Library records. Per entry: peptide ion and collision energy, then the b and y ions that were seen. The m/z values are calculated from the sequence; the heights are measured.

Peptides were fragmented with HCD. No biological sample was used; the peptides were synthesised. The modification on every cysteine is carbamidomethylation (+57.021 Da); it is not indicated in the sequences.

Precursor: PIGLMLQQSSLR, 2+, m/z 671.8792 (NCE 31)
175.119/65 y1
211.144/307 b2
268.166/380 b3
288.203/26 y2
359.696/5 y6^2
375.235/50 y3
381.250/251 b4
416.238/13 y7^2
462.267/104 y4
481.758/21 y8^2
512.290/118 b5
538.300/13 y9^2
566.811/8 y10^2
590.326/154 y5
623.353/47 y11^2
625.374/54 b6
718.384/308 y6
753.433/21 b7
831.468/429 y7
881.491/10 b8
962.509/523 y8
1075.593/108 y9
1132.614/999 y10
1245.698/141 y11

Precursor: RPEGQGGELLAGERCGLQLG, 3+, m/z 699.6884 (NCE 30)
189.123/235 y2
406.188/99 b8^2
462.730/209 b9^2
519.272/165 b10^2
554.791/55 b11^2
568.284/58 b5
583.302/134 b12^2
587.306/64 y11^2
625.305/60 b6
682.327/182 b7
725.873/128 b14^2
803.419/75 y7
811.369/536 b8
890.942/397 b17^2
924.453/436 b9
932.462/190 y8
954.971/999 b18^2
989.483/278 y9
1060.520/204 y10
1108.575/56 b11
1173.604/95 y11

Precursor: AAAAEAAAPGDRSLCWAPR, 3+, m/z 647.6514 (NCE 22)
143.081/252 b2
175.119/65 y1
214.119/364 b3
285.156/279 b4
414.198/299 b5
485.235/240 b6
556.273/172 b7
609.296/32 y10^2
627.310/179 b8
657.822/947 y11^2
693.341/705 y12^2
728.859/935 y13^2
764.378/999 y14^2
828.899/942 y15^2
864.418/451 y16^2
896.411/70 b11
899.936/333 y17^2

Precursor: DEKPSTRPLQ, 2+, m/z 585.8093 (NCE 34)
147.076/82 y1
245.077/21 b2
260.160/3 y2
357.213/20 y3
373.172/15 b3
399.727/63 y7^2
456.233/4 b8^2
463.775/96 y8^2
470.225/10 b4
512.775/9 b9^2
513.314/9 y4
528.296/40 y9^2
614.362/24 y5
701.394/69 y6
798.447/999 y7
814.405/7 b7
926.542/20 y8
1024.542/8 b9

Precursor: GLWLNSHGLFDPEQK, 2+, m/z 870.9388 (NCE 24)
147.113/41 y1
275.171/81 y2
357.192/124 b3
470.276/41 b4
501.267/999 y4
616.294/81 y5
636.304/53 y11^2
671.351/31 b6
692.846/86 y12^2
763.362/74 y6
785.886/179 y13^2
797.886/33 b14^2
808.410/58 b7
865.432/23 b8
876.446/27 y7
933.468/133 y8
978.516/71 b9
1070.526/102 y9
1125.584/66 b10
1157.559/67 y10
1240.611/846 b11
1271.601/135 y11
1384.686/33 y12
1466.706/89 b13
1594.765/60 b14

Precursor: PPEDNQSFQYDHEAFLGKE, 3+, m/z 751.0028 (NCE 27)
148.060/237 y1
195.113/64 b2
276.155/359 y2
324.155/76 b3
333.177/553 y3
439.182/168 b4
446.261/235 y4
465.738/252 y8^2
523.251/68 y9^2
553.225/54 b5
593.329/149 y5
604.783/102 y10^2
664.366/177 y6
668.812/42 y11^2
681.284/155 b6
729.800/312 b12^2
742.346/61 y12^2
768.316/202 b7
793.409/154 y7
794.321/635 b13^2
829.840/944 b14^2
903.374/999 b15^2
906.913/72 y15^2
915.384/117 b8
930.468/120 y8
959.916/548 b16^2
964.427/66 y16^2
988.427/529 b17^2
1028.948/66 y17^2
1043.443/111 b9
1045.495/113 y9
1052.474/91 b18^2
1077.474/224 y18^2
1206.506/35 b10
1208.558/131 y10
1321.533/152 b11
1336.617/34 y11
1483.685/17 y12
1570.717/19 y13

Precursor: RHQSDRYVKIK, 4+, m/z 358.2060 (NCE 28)
147.113/558 y1
147.587/999 b2^2
211.617/236 b3^2
294.167/669 b2
390.697/241 b6^2
428.570/181 b10^3
472.228/193 b7^2
504.795/355 y8^2
521.763/379 b8^2
568.825/242 y9^2
585.810/963 b9^2

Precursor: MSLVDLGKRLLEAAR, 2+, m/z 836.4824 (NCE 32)
175.119/213 y1
219.080/30 b2
317.193/171 y3
332.164/56 b3
446.236/23 y4
507.314/42 y9^2
546.259/17 b5
559.320/24 y5
563.856/999 y10^2
621.370/39 y11^2
670.904/17 y12^2
672.404/44 y6
1000.561/16 b9
1355.771/110 b12
1497.846/53 b14

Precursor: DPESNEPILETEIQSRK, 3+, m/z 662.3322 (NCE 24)
147.113/37 y1
213.087/229 b2
316.198/19 y5^2
342.130/284 b3
390.246/26 y3
429.162/107 b4
431.243/55 y7^2
495.764/37 y8^2
518.305/51 y4
543.205/28 b5
552.306/76 y9^2
608.848/34 y10^2
657.375/783 y11^2
672.247/108 b6
721.896/206 y12^2
760.431/34 y6
778.918/424 y13^2
822.434/999 y14^2
861.479/75 y7
882.384/51 b8
886.955/440 y15^2
990.521/58 y8
995.468/30 b9
1103.605/38 y9
1124.511/14 b10
1313.742/12 y11

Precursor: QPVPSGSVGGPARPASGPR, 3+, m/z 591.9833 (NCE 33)
175.119/50 y1
226.119/76 b2
272.172/27 y2
325.187/94 b3
416.225/12 y4
483.267/35 y10^2
511.778/136 y11^2
561.312/93 y12^2
604.828/77 y13^2
633.339/314 y14^2
676.855/510 y15^2
725.381/999 y16^2
752.394/44 b8
774.916/244 y17^2
823.442/19 y18^2

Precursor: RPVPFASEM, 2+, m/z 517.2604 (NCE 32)
150.058/999 y1
225.645/104 b4^2
254.161/214 b2
279.101/72 y2
299.179/15 b5^2
334.698/77 b6^2
353.230/719 b3
366.133/71 y3
378.214/46 b7^2
450.282/44 b4
597.351/628 b5
668.388/994 b6
681.291/75 y6
755.420/763 b7
884.462/856 b8

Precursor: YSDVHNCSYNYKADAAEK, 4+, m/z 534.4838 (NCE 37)
147.113/782 y1
251.103/136 b2
276.155/233 y2
347.193/161 y3
366.698/129 y7^2
418.230/357 y4
448.230/102 y8^2
505.251/69 y9^2
533.257/267 y5
557.579/221 y14^3
590.602/72 y15^3
604.294/999 y6
630.299/79 y11^2
657.955/179 y17^3
710.314/150 y12^2
732.389/441 y7
767.336/254 y13^2
835.865/215 y14^2
876.331/58 b7
895.452/241 y8
963.362/50 b8
1009.495/168 y9
1240.469/99 b10

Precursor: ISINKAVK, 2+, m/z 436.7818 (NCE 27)
147.113/304 y1
201.123/999 b2
246.181/48 y2
314.207/55 b3
317.218/63 y3
336.724/166 y6^2
380.240/558 y7^2
428.250/363 b4
445.313/26 y4
559.356/274 y5
627.382/61 b6
672.440/482 y6
726.451/110 b7
759.472/990 y7